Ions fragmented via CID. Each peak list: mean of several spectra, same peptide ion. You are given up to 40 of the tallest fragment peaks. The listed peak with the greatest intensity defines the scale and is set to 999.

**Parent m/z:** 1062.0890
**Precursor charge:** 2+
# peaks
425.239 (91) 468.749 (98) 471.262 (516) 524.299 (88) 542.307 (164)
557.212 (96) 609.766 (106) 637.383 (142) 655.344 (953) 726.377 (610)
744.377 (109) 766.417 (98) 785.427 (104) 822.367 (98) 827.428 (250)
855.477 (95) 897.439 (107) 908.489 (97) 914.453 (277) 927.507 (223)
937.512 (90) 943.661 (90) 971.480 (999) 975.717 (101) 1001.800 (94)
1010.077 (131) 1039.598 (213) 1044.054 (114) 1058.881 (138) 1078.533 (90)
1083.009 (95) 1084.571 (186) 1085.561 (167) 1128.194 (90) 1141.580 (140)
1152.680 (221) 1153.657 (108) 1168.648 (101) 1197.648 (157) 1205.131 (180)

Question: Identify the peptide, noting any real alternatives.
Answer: ELLSVIEAALLGSTAPSPAQR [99%]

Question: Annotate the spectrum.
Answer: y10+ (971.48); y6+ (655.34); y7+ (726.38); y4+ (471.26); y9+ (914.45); y8+ (827.43); b11+ (1152.68); b10+ (1039.60); y11+ (1084.57); y11+ M+1 (1085.56); b5+ (542.31); y12+ (1197.65); b6-H2O+ (637.38); y9-NH3+ (897.44); b7-H2O+ (766.42); b9-H2O+ (908.49); b8+ (855.48); b4-H2O+ (425.24); b5-H2O+ (524.30)

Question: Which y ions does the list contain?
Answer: y4, y6, y7, y8, y9, y10, y11 and y12.

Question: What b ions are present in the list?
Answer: b5, b8, b10 and b11.

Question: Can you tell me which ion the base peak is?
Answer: The ion y10+ gives the peak at m/z 971.480; it corresponds to the last 10 residues (GSTAPSPAQR), charge 1+.